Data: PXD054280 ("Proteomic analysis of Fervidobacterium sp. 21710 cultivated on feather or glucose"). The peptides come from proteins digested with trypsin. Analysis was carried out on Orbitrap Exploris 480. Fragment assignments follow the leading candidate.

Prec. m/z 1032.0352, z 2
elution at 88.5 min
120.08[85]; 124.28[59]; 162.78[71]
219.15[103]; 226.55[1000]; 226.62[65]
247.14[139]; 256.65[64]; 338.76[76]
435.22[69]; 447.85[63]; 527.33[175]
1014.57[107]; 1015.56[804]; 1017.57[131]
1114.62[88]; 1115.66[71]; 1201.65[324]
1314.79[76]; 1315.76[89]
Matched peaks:
527.33  y5
1015.56  y9
1114.62  y10 +V
1201.65  y11 +S
247.14  b2 +FV
219.15  a2
120.08  imm(F)
Interpretation: FVIDNC[Carbamidomethyl]ISVPVYQ[Deamidated]PVGVR, probability 0.85
Modifications: carbamidomethylation on C6 and deamidation on Q13 | Molecular formula: C94H147N23O27S | Mass error: +0.0 ppm | Matched intensity: 47% | Backbone bonds with an ion: 5 of 17 | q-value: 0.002 | Protein: Peptide ABC transporter substrate-binding protein (JM64_03080, A0A172T294) | Residues: 571-588